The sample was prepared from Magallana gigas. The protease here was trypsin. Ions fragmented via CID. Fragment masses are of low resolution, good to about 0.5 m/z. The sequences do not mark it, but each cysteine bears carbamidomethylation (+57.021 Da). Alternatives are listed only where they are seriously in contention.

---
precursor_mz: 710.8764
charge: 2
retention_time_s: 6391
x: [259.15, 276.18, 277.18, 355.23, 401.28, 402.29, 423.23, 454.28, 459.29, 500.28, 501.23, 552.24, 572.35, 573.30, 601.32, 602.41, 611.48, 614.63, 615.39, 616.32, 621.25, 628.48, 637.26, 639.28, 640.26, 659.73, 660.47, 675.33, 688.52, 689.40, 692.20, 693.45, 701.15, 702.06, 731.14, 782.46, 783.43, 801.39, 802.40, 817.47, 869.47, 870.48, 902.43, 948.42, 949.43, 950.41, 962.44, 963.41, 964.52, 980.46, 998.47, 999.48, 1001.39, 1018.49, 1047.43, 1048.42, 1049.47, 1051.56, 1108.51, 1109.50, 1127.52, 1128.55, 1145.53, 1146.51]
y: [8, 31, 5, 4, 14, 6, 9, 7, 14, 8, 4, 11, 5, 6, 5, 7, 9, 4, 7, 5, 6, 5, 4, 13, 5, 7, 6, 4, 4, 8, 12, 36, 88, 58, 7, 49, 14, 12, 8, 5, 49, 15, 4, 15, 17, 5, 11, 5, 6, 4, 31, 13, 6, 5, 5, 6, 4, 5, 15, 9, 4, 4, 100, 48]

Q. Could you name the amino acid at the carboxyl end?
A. Lysine, i.e. K.

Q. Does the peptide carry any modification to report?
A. No, there is none to report.

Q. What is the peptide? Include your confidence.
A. FQFESPLISAGPK
Estimated probability: 0.99

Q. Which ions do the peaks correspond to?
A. 459.29 is y5, 572.35 is y6, 782.46 is y8, 869.47 is y9, 998.47 is y10, 1145.53 is y11, 573.30 is y11++, 276.18 is b2, 423.23 is b3, 552.24 is b4, 639.28 is b5, 962.44 is b8, 1049.47 is b9, 355.23 is y4-NH3, 980.46 is y10-H2O, 1127.52 is y11-H2O, 259.15 is b2-NH3, 621.25 is b5-H2O, 640.26 is b5 iso1, 783.43 is y8 iso1, 870.48 is y9 iso1, 963.41 is b8 iso1, 999.48 is y10 iso1, 1146.51 is y11 iso1